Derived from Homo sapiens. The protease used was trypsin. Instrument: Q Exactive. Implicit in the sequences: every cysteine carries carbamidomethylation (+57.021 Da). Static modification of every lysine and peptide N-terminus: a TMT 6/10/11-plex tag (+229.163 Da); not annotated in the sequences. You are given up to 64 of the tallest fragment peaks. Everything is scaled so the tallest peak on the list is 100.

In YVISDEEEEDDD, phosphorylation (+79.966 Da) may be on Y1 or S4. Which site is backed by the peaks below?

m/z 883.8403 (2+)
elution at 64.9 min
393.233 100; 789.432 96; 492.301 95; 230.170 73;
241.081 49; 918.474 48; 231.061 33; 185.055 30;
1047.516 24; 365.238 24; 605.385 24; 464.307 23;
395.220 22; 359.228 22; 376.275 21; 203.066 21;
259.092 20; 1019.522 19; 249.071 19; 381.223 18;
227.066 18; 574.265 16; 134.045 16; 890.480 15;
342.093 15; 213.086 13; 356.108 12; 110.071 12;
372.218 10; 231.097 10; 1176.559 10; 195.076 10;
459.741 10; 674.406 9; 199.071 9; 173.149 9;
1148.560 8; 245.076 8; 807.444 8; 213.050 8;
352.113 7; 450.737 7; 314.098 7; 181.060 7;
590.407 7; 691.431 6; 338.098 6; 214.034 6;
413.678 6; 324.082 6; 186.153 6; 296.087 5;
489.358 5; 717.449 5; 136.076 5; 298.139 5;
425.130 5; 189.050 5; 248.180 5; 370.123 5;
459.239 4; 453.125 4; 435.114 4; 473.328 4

b1 at 393.233, b2 at 492.301 and b3 at 605.385 can be matched with the modification on S4, but not with it on Y1. The modification sits at S4, so the peptide is YVIS(ph)DEEEEDDD.

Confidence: confident
Peak identities:
y1: 134.045
y2: 249.071
b1: 393.233
b2: 492.301
b3: 605.385
y2-H2O: 231.061
b4-H3PO4: 674.406
b5-H3PO4: 789.432
b6-H3PO4: 918.474
b7-H3PO4: 1047.516
b8-H3PO4: 1176.559
a1: 365.238
a2: 464.307
internal-DE-H2O: 227.066
internal-EE-CO: 231.097
internal-EE-H2O: 241.081
internal-DE: 245.076
internal-EE: 259.092
Y immonium: 136.076
intact tag: 230.170